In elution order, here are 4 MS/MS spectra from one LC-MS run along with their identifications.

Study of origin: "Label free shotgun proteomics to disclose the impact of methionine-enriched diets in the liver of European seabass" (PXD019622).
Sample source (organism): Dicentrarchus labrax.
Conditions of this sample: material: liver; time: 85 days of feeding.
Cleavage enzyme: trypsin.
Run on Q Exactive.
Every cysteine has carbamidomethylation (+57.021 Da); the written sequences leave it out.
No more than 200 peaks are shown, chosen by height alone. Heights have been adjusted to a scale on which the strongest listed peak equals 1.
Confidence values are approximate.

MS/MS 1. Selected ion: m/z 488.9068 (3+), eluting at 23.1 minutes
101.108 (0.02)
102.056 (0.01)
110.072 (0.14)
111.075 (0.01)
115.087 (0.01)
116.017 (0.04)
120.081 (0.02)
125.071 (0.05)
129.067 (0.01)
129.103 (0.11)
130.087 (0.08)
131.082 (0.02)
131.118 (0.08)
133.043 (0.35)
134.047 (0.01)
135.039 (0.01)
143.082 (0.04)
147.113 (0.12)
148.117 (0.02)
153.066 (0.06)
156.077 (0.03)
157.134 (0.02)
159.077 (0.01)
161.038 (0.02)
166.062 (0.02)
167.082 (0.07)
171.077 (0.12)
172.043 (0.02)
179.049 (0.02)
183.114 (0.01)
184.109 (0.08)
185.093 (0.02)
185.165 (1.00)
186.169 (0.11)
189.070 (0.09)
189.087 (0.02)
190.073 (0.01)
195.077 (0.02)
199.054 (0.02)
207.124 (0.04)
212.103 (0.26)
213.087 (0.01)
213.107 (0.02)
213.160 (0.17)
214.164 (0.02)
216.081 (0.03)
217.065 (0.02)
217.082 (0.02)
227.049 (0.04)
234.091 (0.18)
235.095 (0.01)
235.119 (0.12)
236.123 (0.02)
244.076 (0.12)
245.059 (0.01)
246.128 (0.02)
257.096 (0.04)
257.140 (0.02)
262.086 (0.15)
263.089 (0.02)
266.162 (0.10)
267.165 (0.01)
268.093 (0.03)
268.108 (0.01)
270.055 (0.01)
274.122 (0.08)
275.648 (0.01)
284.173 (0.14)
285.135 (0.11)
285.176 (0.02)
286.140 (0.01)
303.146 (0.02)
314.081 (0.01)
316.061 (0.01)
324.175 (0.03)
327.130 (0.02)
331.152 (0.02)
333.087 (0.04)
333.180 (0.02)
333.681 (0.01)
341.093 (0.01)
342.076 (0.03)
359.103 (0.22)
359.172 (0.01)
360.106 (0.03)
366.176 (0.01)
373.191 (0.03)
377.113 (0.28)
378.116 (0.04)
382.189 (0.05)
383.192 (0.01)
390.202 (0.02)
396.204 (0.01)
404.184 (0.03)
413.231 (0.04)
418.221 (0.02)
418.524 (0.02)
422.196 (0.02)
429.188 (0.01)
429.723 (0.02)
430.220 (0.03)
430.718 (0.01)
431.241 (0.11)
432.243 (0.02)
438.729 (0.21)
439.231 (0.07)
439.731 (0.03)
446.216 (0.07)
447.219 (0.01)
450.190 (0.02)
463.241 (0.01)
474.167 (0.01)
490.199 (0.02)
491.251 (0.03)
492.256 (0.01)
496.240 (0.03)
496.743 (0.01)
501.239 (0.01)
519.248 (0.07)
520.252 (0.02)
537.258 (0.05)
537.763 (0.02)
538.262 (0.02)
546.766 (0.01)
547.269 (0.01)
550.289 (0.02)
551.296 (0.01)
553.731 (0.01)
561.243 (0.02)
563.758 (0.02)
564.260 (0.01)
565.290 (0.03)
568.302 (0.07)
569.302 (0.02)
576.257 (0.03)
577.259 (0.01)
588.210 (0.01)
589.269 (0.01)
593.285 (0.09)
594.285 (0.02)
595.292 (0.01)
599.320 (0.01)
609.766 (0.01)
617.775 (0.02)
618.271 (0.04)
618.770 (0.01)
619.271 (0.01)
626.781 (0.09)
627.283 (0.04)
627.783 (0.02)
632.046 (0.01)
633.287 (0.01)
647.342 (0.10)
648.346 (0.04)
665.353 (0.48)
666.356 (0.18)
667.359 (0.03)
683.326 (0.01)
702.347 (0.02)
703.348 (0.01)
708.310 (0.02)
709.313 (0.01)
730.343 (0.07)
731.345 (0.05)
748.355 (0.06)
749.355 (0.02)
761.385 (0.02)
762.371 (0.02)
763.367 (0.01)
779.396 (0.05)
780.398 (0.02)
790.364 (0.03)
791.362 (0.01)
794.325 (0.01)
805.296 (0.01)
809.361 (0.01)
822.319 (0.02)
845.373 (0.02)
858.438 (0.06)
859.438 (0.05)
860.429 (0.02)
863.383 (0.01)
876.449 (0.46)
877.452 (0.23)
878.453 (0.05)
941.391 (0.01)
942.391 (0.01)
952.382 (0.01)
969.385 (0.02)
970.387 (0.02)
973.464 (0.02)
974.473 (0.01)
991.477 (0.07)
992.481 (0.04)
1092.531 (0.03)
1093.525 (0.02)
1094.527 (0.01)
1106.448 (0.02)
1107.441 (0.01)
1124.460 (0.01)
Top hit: VICTDPNPHFHK
Conf.: near certain, 99%
PTMs: only the fixed ones | Mass error: +0.4 ppm | Residues the ladder does not order: none
Marked peaks: imm. K (101.108); imm. H (110.072); imm. H M+1 (111.075); imm. F (120.081); y1-H2O (129.103); y1-NH3 (130.087); imm. C(cam) (133.043); imm. C(cam) M+1 (134.047); y1 (147.113); y1 M+1 (148.117); int PN-CO (184.109); int DP-CO (185.093); a2 (185.165); a2 M+1 (186.169); int TD-CO (189.087); int PH-CO (207.124); int PN (212.103); int DP (213.087); int PN M+1 (213.107); b2 (213.160); b2 M+1 (214.164); int TD (217.082); int CT-CO (234.091); int CT-CO M+1 (235.095); int PH (235.119); int PH M+1 (236.123); int CT-H2O (244.076); int IC-CO (246.128); int HF-CO (257.140); int CT (262.086); int CT M+1 (263.089); y2-H2O (266.162); y2-H2O M+1 (267.165); int IC (274.122); y2 (284.173); int HF (285.135); y2 M+1 (285.176); int HF M+1 (286.140); int DPN (327.130); y5^2+ (333.180); y5^2+ M+1 (333.681); int CTD-H2O (359.103); int CTD-H2O M+1 (360.106); b3 (373.191); int CTD (377.113); int CTD M+1 (378.116); int PHF (382.189); int PHF M+1 (383.192); y6^2+ (390.202); y3-H2O (413.231); int HFH (422.196); y7-NH3^2+ (430.220); y7-NH3^2+ M+1 (430.718); y3 (431.241); y3 M+1 (432.243); y7^2+ (438.729); y7^2+ M+1 (439.231); y7^2+ M+2 (439.731); int PNPH (446.216); int PNPH M+1 (447.219); int CTDP (474.167); int ICTD (490.199); y8^2+ (496.240); y8^2+ M+1 (496.743); int PHFH (519.248); int PHFH M+1 (520.252); y9^2+ (546.766); y9^2+ M+1 (547.269); y4-H2O (550.289); y4-H2O M+1 (551.296); y4 (568.302); y4 M+1 (569.302); b5 (589.269); int PNPHF (593.285); int PNPHF M+1 (594.285); int PNPHF M+2 (595.292); y10-H2O^2+ (617.775); y10-NH3^2+ (618.271); y10-NH3^2+ M+1 (618.770); y10-NH3^2+ M+2 (619.271); y10^2+ (626.781); y10^2+ M+1 (627.283); y10^2+ M+2 (627.783); y5 (665.353); y5 M+1 (666.356); y5 M+2 (667.359); y11^2+ (683.326); int PNPHFH (730.343); int PNPHFH M+1 (731.345); y6-NH3 (762.371); y6 (779.396); y6 M+1 (780.398); y7 (876.449); y7 M+1 (877.452); y7 M+2 (878.453); y8-H2O (973.464); y8-H2O M+1 (974.473); y8 (991.477); y8 M+1 (992.481); y9 (1092.531); y9 M+1 (1093.525); y9 M+2 (1094.527)

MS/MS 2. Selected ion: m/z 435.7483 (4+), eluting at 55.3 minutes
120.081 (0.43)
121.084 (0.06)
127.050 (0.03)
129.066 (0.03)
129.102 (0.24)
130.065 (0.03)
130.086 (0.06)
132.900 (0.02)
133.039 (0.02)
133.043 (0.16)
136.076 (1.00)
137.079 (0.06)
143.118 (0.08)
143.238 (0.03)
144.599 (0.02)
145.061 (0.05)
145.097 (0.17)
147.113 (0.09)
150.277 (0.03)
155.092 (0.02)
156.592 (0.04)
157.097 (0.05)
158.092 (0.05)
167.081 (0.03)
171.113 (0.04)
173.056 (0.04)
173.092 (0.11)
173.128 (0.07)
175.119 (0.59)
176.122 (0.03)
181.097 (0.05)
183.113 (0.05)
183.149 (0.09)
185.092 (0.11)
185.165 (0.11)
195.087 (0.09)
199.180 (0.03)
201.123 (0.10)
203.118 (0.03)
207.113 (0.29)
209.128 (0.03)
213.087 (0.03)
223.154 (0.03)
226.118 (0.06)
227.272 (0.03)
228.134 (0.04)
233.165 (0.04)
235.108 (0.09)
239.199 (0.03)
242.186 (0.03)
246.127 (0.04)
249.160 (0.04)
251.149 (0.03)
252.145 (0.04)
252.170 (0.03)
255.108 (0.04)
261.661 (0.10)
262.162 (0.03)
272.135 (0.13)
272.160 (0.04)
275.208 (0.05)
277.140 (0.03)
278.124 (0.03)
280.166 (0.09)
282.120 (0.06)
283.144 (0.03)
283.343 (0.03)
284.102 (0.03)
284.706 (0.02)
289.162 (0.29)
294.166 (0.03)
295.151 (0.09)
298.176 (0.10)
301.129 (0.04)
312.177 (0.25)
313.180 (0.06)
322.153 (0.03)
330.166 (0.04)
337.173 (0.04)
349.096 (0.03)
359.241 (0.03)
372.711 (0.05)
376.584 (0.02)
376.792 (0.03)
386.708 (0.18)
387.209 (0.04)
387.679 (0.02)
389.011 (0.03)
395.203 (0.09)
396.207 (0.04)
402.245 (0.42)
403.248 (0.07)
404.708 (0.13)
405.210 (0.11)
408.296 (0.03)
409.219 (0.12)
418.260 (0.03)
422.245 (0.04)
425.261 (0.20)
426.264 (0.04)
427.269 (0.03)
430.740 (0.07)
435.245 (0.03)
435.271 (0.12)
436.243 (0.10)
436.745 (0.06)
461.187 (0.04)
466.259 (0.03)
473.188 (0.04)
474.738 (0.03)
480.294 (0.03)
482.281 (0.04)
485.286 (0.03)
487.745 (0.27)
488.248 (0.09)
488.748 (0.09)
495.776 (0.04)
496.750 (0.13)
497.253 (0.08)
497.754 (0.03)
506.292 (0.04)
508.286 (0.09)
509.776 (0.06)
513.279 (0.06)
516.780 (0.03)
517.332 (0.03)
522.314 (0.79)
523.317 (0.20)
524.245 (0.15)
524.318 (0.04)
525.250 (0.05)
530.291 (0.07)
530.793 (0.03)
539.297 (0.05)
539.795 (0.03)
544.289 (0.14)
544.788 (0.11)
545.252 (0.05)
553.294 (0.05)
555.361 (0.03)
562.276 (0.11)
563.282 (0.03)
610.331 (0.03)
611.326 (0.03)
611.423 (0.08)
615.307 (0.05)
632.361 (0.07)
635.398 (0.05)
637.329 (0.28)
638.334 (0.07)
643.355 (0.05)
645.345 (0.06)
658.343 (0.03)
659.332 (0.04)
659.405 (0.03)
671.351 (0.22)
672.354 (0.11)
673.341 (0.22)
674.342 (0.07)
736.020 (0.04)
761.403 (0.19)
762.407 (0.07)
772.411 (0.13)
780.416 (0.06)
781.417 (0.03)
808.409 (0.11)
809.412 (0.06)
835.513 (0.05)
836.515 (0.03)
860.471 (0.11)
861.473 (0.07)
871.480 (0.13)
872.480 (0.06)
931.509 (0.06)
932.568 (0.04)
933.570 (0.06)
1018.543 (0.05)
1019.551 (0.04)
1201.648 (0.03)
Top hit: HGSIIYHPSILPLHR
Conf.: near certain, 99%
PTMs: none | Mass error: +0.6 ppm | Residues the ladder does not order: H1-G2
Marked peaks: imm. Y (136.076); imm. Y M+1 (137.079); y2^2+ (156.592); y1-NH3 (158.092); y1 (175.119); y1 M+1 (176.122); b2 (195.087); y4^2+ (261.661); y4^2+ M+1 (262.162); int PSI-H2O (280.166); b3 (282.120); y2-H2O (294.166); y2-NH3 (295.151); int PSI (298.176); y2 (312.177); y2 M+1 (313.180); int HPS (322.153); b4 (395.203); b4 M+1 (396.207); b7^2+ (404.708); b7^2+ M+1 (405.210); y7^2+ (418.260); y3 (425.261); y3 M+1 (426.264); a5 (480.294); b9-H2O^2+ (487.745); b9-H2O^2+ M+1 (488.248); b9-H2O^2+ M+2 (488.748); b9^2+ (496.750); b9^2+ M+1 (497.253); b9^2+ M+2 (497.754); b5 (508.286); y4 (522.314); y4 M+1 (523.317); y4 M+2 (524.318); b10-H2O^2+ (544.289); b10-H2O^2+ M+1 (544.788); b10^2+ (553.294); y5 (635.398); a6 (643.355); b6 (671.351); b6 M+1 (672.354); a7 (780.416); a7 M+1 (781.417); b7 (808.409); b7 M+1 (809.412); y7 (835.513); y7 M+1 (836.515); y8 (932.568)

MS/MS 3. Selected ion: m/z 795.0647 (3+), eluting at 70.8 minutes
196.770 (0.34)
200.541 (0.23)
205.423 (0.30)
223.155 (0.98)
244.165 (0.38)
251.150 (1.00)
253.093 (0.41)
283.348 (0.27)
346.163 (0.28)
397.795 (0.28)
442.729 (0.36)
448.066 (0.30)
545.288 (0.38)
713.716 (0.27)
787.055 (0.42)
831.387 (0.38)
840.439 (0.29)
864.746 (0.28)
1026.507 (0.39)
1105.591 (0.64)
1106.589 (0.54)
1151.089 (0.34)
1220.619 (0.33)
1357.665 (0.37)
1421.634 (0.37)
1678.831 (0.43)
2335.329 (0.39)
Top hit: HLVQAQYWHDPLNDDLYKK
Conf.: very likely, 90%
PTMs: none | Mass error: -1.4 ppm | Residues the ladder does not order: H1-L2, V3-Y7, P11-K19
Marked peaks: a2 (223.155); b2 (251.150); b7 (840.439); b8 (1026.507); y9 (1105.591); y9 M+1 (1106.589); y10 (1220.619); y11 (1357.665)

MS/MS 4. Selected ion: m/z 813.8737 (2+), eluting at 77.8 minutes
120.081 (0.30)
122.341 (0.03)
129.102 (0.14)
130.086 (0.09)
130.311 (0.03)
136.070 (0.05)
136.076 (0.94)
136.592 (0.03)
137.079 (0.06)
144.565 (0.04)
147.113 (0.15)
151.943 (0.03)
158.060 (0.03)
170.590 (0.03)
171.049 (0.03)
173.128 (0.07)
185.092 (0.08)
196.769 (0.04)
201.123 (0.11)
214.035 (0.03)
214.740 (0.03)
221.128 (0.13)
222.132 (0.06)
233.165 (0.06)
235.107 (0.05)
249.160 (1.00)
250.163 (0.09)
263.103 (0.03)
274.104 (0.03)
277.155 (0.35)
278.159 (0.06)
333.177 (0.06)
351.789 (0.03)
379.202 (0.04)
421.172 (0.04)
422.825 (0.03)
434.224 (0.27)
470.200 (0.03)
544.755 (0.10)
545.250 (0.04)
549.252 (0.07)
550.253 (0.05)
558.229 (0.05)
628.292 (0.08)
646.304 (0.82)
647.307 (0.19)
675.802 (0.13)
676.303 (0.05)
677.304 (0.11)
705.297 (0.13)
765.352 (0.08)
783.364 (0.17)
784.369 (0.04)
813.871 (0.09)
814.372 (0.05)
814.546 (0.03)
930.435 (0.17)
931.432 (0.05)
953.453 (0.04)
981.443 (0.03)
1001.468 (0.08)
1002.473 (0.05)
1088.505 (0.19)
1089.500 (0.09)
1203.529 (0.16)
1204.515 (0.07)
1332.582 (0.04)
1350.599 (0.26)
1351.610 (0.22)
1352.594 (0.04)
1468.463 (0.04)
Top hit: YIFDSAFHPDTGEK
Conf.: near certain, 99%
PTMs: none | Mass error: -2.1 ppm | Residues the ladder does not order: Y1-I2, G12-E13
Marked peaks: imm. F (120.081); y1-H2O (129.102); y1-NH3 (130.086); imm. Y (136.076); imm. Y M+1 (137.079); y1 (147.113); int FD-CO (235.107); a2 (249.160); a2 M+1 (250.163); int FD (263.103); int DSA (274.104); b2 (277.155); b2 M+1 (278.159); y3 (333.177); int FDSA (421.172); y4 (434.224); y10^2+ (544.755); y5 (549.252); y5 M+1 (550.253); y6-H2O (628.292); y6 (646.304); y6 M+1 (647.307); y12^2+ (675.802); y12^2+ M+1 (676.303); y7-H2O (765.352); y7 (783.364); y7 M+1 (784.369); precursor^2+ (813.871); precursor^2+ M+1 (814.372); y8 (930.435); y8 M+1 (931.432); a8 (953.453); b8 (981.443); y9 (1001.468); y9 M+1 (1002.473); y10 (1088.505); y10 M+1 (1089.500); y11 (1203.529); y12-H2O (1332.582); y12 (1350.599); y12 M+1 (1351.610)